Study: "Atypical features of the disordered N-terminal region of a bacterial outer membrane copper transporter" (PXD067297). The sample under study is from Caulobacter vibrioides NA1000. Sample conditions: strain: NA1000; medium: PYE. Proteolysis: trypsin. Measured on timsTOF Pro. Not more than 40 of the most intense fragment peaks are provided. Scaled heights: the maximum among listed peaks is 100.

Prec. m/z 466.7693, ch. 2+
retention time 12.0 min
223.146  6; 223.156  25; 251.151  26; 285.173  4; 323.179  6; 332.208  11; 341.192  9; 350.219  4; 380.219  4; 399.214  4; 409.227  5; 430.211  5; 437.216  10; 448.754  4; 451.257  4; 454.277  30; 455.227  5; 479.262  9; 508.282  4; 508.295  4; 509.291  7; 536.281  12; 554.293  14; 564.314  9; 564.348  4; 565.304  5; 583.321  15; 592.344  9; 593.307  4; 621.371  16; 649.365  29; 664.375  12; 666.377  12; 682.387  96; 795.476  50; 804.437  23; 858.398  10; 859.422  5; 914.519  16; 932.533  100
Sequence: HIVELGHK 99%
Modified residues: none | Explained intensity: 73% | Bonds covered: 6 of 7 | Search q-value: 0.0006 | From protein: LacI-family transcriptional regulator (CCNA_01556, A0A0H3C7Q7) | Taxon: Caulobacter vibrioides | Neutral mass: 931.524 Da
Explained peaks: precursor (932.533), y6 (682.387), y7 (795.476), y4 (454.277), b6 (649.365), b2 (251.151), a2 (223.156), a6 (621.371), y5 (583.321), y6-H2O (664.375), b3-H2O (332.208), int ELGH (437.216), y3 (341.192), b5 (592.344), b4 (479.262), y5-H2O (565.304), a5 (564.348), b3 (350.219)